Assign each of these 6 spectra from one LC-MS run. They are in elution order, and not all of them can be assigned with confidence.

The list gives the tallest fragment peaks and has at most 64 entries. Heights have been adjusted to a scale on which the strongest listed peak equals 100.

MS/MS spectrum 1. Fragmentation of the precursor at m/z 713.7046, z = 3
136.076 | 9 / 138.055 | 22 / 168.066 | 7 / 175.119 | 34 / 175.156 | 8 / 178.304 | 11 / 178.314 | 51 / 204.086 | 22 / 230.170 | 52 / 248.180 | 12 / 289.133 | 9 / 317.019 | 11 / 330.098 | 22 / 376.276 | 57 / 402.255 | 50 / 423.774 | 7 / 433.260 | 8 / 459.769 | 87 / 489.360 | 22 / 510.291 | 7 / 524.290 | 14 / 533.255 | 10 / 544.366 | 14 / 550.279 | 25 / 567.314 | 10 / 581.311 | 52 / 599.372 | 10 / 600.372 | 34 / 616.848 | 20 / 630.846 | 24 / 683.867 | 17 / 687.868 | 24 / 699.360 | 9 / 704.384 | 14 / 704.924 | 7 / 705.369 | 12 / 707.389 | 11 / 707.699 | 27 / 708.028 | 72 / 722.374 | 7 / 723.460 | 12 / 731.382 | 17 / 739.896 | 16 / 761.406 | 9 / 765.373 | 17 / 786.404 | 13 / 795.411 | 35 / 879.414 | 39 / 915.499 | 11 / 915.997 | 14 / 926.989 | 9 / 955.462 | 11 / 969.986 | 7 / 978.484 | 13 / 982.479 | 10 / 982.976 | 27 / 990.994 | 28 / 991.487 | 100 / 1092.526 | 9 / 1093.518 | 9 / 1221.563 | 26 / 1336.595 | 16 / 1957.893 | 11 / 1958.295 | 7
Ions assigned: {"y1": 175.119, "y4": 550.279, "y6": 765.373, "y7": 879.414, "y8": 978.484, "y9": 1092.526, "y10": 1221.563, "y11": 1336.595, "b3(2+)": 402.255, "b4(2+)": 459.769, "b5(2+)": 524.290, "b6(2+)": 581.311, "b7(2+)": 630.846, "b8(2+)": 687.868, "b9(2+)": 731.382, "b10(2+)": 795.411, "y2-NH3": 289.133, "y4-NH3": 533.255, "b9-H2O(2+)": 722.374, "b10-H2O(2+)": 786.404, "precursor-H2O(3+)": 707.699, "precursor-NH3(3+)": 708.028, "intact tag": 230.170}
Proposed peptide: [TMT6plex]-TK[TMT6plex]DDENVNSQPFMR [0.99]
Cleavages seen: 9 of 13; Neutral mass: 2138.092 Da

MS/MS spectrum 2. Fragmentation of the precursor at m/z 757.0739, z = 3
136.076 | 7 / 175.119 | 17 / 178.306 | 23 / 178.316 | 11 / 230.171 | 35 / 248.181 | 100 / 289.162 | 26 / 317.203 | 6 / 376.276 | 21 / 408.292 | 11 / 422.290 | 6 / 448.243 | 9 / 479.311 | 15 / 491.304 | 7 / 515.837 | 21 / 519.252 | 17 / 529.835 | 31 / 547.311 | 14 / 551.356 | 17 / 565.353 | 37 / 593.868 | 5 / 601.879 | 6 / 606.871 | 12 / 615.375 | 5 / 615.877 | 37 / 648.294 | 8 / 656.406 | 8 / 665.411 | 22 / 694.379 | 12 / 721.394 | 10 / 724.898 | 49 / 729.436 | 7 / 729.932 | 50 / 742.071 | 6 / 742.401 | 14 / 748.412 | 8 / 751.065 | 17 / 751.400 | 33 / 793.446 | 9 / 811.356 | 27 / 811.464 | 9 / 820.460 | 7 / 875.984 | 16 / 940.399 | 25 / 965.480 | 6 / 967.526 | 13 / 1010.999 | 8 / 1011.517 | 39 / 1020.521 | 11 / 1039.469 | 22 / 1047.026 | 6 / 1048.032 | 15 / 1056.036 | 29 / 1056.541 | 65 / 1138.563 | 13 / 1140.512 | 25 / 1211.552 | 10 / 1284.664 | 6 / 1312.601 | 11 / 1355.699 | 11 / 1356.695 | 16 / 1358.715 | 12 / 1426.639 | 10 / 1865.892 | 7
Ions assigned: {"y1": 175.119, "y2": 289.162, "y4": 519.252, "y5": 648.294, "y6": 811.356, "y7": 940.399, "y8": 1039.469, "y9": 1140.512, "y10": 1211.552, "y11": 1312.601, "y12": 1426.639, "imm(Y)": 136.076, "intact tag": 230.171}
Proposed peptide: [TMT6plex]-ARGITINTATVEYETENR picked at isotope +2 [0.90]
Cleavages seen: 11 of 17; Neutral mass: 2268.200 Da (M+2 peak)

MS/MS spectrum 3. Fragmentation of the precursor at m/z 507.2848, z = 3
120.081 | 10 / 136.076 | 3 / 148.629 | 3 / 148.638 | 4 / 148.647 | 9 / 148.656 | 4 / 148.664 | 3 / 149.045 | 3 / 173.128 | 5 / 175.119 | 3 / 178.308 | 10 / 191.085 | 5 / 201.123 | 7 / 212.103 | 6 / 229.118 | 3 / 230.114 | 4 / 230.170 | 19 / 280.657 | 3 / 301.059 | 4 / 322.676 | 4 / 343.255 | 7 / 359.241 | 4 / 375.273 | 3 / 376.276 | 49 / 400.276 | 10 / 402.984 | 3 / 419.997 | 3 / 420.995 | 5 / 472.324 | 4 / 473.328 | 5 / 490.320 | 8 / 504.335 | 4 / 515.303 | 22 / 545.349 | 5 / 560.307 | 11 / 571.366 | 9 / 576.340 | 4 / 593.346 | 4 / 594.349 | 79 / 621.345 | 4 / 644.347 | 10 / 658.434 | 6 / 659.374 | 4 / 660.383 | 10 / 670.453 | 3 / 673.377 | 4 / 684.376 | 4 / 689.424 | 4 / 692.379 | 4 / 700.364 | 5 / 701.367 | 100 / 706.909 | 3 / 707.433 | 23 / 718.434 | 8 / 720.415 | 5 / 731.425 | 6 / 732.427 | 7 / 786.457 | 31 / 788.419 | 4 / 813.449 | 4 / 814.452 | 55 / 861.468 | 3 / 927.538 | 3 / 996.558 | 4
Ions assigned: {"y1": 175.119, "y3": 359.241, "y4": 472.324, "y6": 660.383, "y7": 731.425, "b2": 400.276, "b3": 560.307, "b4": 659.374, "b5": 788.419, "intact tag": 230.170, "y7 iso1": 732.427}
Proposed peptide: [TMT6plex]-AVC[Carbamidomethyl]VEAGMLALR picked at isotope +1 [0.85]; or [TMT6plex]-LGEDGLSGDAK[TMT6plex] [0.05]
Another sequence also explains some of the peaks.
Cleavages seen: 8 of 11; Neutral mass: 1518.833 Da (M+1 peak)

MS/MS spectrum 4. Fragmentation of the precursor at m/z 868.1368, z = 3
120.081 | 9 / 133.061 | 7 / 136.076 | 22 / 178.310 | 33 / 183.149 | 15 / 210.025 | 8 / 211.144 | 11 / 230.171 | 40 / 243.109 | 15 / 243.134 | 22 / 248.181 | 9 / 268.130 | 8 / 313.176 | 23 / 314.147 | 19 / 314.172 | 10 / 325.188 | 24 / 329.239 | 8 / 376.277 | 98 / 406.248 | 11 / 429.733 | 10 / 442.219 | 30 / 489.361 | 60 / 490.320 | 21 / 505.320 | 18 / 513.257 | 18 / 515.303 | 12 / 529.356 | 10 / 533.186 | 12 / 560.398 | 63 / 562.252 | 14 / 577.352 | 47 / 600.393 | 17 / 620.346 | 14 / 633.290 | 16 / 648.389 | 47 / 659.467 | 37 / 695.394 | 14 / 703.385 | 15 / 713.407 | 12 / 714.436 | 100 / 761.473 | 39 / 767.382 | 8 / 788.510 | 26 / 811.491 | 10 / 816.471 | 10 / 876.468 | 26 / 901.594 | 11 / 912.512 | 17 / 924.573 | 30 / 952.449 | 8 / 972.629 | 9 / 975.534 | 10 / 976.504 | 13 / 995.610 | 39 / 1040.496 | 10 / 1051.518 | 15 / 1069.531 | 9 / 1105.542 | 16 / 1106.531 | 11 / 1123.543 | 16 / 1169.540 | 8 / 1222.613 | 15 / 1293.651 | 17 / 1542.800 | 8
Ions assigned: {"y1": 376.277, "y2": 489.361, "y3": 560.398, "y4": 659.467, "y5": 788.510, "y6": 901.594, "y7": 972.629, "b2": 243.109, "b3": 314.147, "b11": 1069.531, "b10-H2O": 952.449, "b11-H2O": 1051.518, "int(EAL)": 314.172, "int(PTSFE)": 562.252, "int(PTSFEA)": 633.290, "imm(F)": 120.081, "intact tag": 230.171}
Proposed peptide: NQALQDAGATVPTSFEALEVAIK[TMT6plex] [0.90]
Cleavages seen: 10 of 22; Neutral mass: 2601.389 Da
Probably mixed in: [TMT6plex]-VLSANPLAPLNIEC[Carbamidomethyl]LM[Oxidation]DEK[TMT6plex] (3+), giving y2 505.320, b3 529.356, b4 600.393, y3 620.346, b5 714.436, y4 767.382, b6 811.491, b7 924.573, b8 995.610, y6 1040.496, y7 1169.540

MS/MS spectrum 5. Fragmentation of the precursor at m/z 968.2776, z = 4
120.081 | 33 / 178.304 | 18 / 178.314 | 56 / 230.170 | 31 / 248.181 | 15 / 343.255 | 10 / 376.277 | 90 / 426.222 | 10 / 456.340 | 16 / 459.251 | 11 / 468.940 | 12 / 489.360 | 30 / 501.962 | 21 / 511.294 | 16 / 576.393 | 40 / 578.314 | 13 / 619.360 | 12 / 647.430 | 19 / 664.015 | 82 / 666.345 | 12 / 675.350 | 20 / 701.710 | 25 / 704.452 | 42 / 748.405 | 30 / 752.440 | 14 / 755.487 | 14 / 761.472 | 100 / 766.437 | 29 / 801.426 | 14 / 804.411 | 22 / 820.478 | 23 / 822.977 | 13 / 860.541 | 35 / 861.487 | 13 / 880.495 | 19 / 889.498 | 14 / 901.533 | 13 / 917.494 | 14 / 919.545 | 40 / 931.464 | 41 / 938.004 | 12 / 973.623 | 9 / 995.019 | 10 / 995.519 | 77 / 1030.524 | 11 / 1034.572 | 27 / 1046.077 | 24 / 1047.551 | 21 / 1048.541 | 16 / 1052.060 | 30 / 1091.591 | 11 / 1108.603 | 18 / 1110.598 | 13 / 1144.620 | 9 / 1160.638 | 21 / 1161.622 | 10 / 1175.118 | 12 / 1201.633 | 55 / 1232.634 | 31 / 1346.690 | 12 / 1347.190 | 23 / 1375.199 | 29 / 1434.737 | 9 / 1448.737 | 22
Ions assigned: {"y1": 376.277, "y2": 489.360, "y3": 576.393, "y4": 647.430, "y5": 704.452, "y6": 761.472, "y7": 860.541, "y8": 973.623, "b1": 343.255, "b2": 456.340, "b6": 820.478, "b7": 919.545, "b8": 1034.572, "b9": 1091.591, "b17(2+)": 1046.077, "b18(2+)": 1110.598, "b19(2+)": 1175.118, "b20(2+)": 1232.634, "b22(2+)": 1346.690, "b23(2+)": 1375.199, "b24(2+)": 1448.737, "b7-H2O": 901.533, "imm(F)": 120.081, "intact tag": 230.170, "b22(2+) iso1": 1347.190}
Proposed peptide: [TMT6plex]-IIYGGSVN[Deamidated]GGNSAELAK[TMT6plex]EEDIDGFLVGGASLK[TMT6plex] picked at isotope +1 [0.90]
Cleavages seen: 20 of 31; From protein: Triosephosphate isomerase, chloroplastic (TIM, Q9SKP6); Position in protein: 266-297; Neutral mass: 3869.081 Da (M+1 peak)

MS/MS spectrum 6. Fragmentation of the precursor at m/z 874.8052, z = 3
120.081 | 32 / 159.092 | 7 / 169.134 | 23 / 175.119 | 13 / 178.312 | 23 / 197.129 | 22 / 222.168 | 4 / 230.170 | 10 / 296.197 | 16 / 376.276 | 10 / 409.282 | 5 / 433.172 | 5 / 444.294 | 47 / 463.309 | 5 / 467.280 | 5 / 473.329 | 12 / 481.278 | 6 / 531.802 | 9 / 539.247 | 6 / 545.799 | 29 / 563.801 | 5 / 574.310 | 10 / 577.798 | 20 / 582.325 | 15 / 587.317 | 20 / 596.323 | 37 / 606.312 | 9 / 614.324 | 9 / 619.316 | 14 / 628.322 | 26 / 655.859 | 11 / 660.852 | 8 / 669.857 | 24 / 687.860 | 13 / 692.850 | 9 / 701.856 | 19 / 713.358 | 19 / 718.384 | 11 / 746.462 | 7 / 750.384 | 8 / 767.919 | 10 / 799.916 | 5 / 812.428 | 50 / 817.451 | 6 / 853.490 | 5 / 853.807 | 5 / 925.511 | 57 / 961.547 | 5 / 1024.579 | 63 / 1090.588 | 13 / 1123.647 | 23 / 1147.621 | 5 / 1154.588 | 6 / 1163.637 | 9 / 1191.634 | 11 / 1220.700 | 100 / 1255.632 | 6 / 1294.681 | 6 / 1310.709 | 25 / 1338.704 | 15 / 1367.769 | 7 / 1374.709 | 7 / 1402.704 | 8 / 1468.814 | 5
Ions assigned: {"y1": 175.119, "y4": 444.294, "y7": 713.358, "y8": 812.428, "y9": 925.511, "y10": 1024.579, "y11": 1123.647, "y12": 1220.700, "y13": 1367.769, "y14": 1468.814, "b7": 1154.588, "b7(2+)": 577.798, "b8": 1255.632, "b8(2+)": 628.322, "b9": 1402.704, "b9(2+)": 701.856, "b10(2+)": 750.384, "b11(2+)": 799.916, "b6-CH4SO": 961.547, "b7-CH4SO": 1090.588, "b8-CH4SO": 1191.634, "b8-H2O(2+)": 619.316, "b9-CH4SO": 1338.704, "b9-H2O(2+)": 692.850, "a9": 1374.709, "int(PV-CO)": 169.134, "int(PV)": 197.129, "int(PVV)": 296.197, "int(PVVL)": 409.282, "imm(F)": 120.081, "intact tag": 230.170}
Proposed peptide: [TMT6plex]-RM[Oxidation]PTFFETFPVVLVD[Dehydrated]GDGIVR [0.45]; or [TMT6plex]-RM[Oxidation]PTFFETFPVVLVDGD[Dehydrated]GIVR [0.45]
Same sequence; the site is what is uncertain.
From protein: Photosystem II CP47 reaction center protein (psbB, P56777); Position in protein: 358-378; Neutral mass: 2621.394 Da

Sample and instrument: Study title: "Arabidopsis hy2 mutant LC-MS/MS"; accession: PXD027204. The material is from Arabidopsis thaliana. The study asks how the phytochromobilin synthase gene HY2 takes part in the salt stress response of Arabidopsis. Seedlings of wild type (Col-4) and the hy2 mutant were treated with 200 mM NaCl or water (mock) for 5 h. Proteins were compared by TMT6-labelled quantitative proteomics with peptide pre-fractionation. Seedlings lysed in urea/SDS buffer, FASP digestion, TMT6 labelling, offline pre-fractionation on Ultimate 3000, nano-LC-MS/MS on Orbitrap Fusion Lumos with EASY-nLC; Proteome Discoverer 2.1 and Scaffold Q+. Experimental condition: strain: Col-4; material: seedlings; genotype: wild type; medium: half-strength Murashige and Skoog, 1% sucrose, agar; fraction: 5. The digesting enzyme was trypsin. Data were collected with HCD fragmentation on Orbitrap Fusion Lumos.